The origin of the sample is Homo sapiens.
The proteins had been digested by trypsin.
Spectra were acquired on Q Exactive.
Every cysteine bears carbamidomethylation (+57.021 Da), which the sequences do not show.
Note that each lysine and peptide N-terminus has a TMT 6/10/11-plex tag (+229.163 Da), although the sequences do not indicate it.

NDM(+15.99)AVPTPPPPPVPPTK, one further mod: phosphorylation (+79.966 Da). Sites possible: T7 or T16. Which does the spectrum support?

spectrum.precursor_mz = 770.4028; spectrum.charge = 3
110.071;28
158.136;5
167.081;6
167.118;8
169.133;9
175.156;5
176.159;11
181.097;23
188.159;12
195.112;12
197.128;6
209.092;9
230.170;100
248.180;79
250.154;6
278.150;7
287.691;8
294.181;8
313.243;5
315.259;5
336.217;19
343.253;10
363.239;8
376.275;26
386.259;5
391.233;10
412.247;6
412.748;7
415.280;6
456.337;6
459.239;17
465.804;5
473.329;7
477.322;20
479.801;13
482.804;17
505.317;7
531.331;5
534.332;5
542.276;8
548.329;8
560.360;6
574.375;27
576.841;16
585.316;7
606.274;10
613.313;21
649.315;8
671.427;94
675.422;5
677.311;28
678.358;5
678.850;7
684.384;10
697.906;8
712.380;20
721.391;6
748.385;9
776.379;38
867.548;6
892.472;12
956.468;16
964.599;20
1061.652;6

The assignment to T7 agrees with y2 at 477.322, y3 at 574.375 and y4 at 671.427, while the assignment to T16 does not. Site = T7; peptide = NDM(+15.99)AVPT(+79.97)PPPPPVPPTK.

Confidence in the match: 0.99
Fragment ions:
tag ion	230.17
y3++	287.69
PPV internal	294.18
y4++	336.22
y1	376.28
PPPV internal	391.23
b2	459.24
y2	477.32
y7++	482.80
y8++	531.33
b3-CH4SO	542.28
y3	574.38
b3	606.27
b4-CH4SO	613.31
a4	649.32
y4	671.43
b4	677.31
b5-CH4SO	712.38
a5	748.39
b5	776.38
y6	867.55
b7-H3PO4	956.47
y7	964.60
y8	1061.65